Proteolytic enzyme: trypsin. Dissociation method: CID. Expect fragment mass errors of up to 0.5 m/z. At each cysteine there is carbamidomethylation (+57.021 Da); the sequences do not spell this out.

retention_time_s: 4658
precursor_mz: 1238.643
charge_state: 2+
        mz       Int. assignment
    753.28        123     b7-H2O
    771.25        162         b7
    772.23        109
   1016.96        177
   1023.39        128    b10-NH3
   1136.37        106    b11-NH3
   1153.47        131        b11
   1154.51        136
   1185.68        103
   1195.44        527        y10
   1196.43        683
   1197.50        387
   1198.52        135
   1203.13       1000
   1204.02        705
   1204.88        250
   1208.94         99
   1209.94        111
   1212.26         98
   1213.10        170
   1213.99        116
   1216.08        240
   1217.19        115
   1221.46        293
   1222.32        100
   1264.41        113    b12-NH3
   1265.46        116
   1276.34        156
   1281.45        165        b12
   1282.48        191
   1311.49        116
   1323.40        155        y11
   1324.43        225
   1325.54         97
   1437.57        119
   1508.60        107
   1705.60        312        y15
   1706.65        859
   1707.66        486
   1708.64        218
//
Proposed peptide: IETADLQPTALQPYTDVFGLQR
Confidence in the match: low
Other possibilities: nothing close
Observed mass: 2475.271 Da